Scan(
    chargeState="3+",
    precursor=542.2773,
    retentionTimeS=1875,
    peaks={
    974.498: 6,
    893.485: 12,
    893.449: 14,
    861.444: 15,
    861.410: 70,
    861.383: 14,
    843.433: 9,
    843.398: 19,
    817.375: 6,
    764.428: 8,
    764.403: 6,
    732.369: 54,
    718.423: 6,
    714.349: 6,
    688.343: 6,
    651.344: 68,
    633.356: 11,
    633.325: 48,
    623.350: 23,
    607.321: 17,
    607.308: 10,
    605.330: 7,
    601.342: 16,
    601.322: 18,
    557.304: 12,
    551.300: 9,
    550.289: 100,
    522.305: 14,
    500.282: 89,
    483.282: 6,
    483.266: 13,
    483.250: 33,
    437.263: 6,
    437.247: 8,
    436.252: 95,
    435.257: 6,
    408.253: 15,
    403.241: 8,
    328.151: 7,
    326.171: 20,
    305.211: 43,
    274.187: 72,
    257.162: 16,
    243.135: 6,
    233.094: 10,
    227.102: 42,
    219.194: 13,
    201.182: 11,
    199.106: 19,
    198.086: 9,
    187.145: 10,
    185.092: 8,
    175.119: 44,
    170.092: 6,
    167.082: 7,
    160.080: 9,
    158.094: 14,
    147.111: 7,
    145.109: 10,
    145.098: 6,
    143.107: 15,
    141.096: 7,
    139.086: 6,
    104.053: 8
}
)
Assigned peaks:
mz,ion
175.119,y1
274.187,y2
500.282,y4
732.369,y6
861.410,y7
974.498,y8
436.252,b1
651.344,b3
764.428,b4
158.094,y1-17
257.162,y2-17
843.398,y7-18
408.253,a1
522.305,a2
623.350,a3
199.106,internal TP
227.102,internal PE
233.094,internal MT
243.135,internal LE
326.171,internal PEV
328.151,internal TPE
104.053,immonium M
305.211,intact tag
Call: [iTRAQ8plex]-MNTLEMTPEVR (prob. 0.99)
Formula: C61[13C]7H117N18[15N]O22S2
Precursor mass error: -10.2 ppm
Share of listed intensity explained: 58%
Cleavages seen: 7 of 10
Source protein: Heme oxygenase (HMOX1, A0ABI7Z282)
Taxon: Felis catus
Residues the ladder does not order: N2-T3, M6-T7, P8-E9

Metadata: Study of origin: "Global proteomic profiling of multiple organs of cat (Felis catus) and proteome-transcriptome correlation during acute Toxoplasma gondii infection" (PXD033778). Origin (species): Felis catus. Sample conditions: time: 7 days post-infection. Cleavage enzyme: trypsin. MS/MS acquired on TripleTOF 5600.